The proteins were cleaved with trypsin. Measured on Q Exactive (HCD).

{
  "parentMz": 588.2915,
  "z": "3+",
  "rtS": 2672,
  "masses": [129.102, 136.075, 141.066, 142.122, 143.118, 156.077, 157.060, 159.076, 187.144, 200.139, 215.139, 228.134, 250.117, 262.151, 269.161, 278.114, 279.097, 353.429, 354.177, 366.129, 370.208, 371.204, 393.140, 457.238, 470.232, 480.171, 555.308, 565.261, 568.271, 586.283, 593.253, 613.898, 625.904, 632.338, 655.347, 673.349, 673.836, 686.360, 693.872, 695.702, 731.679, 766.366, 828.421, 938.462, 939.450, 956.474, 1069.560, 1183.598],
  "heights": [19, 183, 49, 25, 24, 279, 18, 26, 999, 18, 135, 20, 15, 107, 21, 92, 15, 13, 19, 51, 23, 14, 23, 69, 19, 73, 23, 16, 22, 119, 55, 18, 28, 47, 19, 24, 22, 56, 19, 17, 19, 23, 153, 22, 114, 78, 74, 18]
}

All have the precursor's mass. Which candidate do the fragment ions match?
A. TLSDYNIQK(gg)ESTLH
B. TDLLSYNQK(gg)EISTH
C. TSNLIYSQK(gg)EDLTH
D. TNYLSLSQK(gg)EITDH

A fits best. Tally of matched b and y ions: 11 for A, 5 for B, 2 for C and 1 for D.

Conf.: 0.99
Labelled peaks:
136.08 → Y immonium
156.08 → y(1)
187.14 → a(2)
200.14 → NI-CO internal
215.14 → b(2)
228.13 → NI internal
250.12 → YN-CO internal
269.16 → y(2)
278.11 → YN internal
279.10 → DY internal
366.13 → SDY internal
370.21 → y(3)
371.20 → QK(gg) internal
393.14 → DYN internal
457.24 → y(4)
470.23 → y(7)-NH3++
480.17 → SDYN internal
568.27 → y(5)-H2O
586.28 → y(5)
673.84 → y(10)++
828.42 → y(6)
938.46 → y(7)-H2O
939.45 → y(7)-NH3
956.47 → y(7)
1069.56 → y(8)
1183.60 → y(9)